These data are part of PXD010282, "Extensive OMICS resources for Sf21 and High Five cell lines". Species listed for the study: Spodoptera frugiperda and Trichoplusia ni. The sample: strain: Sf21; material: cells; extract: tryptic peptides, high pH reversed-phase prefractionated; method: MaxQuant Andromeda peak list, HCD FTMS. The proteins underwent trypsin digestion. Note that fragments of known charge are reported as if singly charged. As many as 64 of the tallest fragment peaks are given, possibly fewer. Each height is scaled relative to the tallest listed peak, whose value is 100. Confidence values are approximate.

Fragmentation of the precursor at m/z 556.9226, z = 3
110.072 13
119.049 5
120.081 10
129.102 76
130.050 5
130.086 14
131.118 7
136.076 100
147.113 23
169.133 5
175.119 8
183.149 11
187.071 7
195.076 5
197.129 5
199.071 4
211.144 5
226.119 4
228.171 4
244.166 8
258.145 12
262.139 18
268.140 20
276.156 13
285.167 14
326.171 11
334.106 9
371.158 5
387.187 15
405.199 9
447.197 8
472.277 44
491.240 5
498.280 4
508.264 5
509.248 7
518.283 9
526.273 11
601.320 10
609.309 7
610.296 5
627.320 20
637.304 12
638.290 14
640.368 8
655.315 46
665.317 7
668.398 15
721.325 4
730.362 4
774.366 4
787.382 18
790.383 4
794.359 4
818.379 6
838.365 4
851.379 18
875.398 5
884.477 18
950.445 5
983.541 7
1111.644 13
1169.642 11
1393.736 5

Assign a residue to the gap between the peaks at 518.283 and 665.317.
Peak-to-peak difference 147.034; matches methionine (M) with oxidation, residue mass 147.035.

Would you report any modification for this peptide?
Yes. Modification list: oxidation on M10.

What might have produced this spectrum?
- QRPGSEYGEM(+15.99)IEEK [almost certain, 99%]

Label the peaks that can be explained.
| m/z | ion |
|---|---|
| 147.113 | y1+ |
| 276.156 | y2+ |
| 405.199 | y3+ |
| 518.283 | y4+ |
| 665.317 | y5+ |
| 794.359 | y6+ |
| 851.379 | y7+ |
| 285.167 | b2+ |
| 526.273 | b5+ |
| 655.315 | b6+ |
| 818.379 | b7+ |
| 875.398 | b8+ |
| 129.102 | y1-H2O+ |
| 130.086 | y1-NH3+ |
| 258.145 | y2-H2O+ |
| 387.187 | y3-H2O+ |
| 601.320 | y5-CH4SO+ |
| 730.362 | y6-CH4SO+ |
| 787.382 | y7-CH4SO+ |
| 950.445 | y8-CH4SO+ |
| 268.140 | b2-NH3+ |
| 508.264 | b5-H2O+ |
| 509.248 | b5-NH3+ |
| 637.304 | b6-H2O+ |
| 638.290 | b6-NH3+ |
| 498.280 | a5+ |
| 627.320 | a6+ |
| 790.383 | a7+ |
| 187.071 | internal GE |
| 334.106 | internal GEM(+15.99) |
| 371.158 | internal PGSE |
| 136.076 | immonium Y |

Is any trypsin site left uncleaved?
None were missed.

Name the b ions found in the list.
b2, b5, b6, b7 and b8.

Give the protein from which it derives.
UMP-CMP kinase (LOC118266071, A0A9R0CZW3, Spodoptera frugiperda), residues 58 to 71; number of other genes with the same peptide: 1.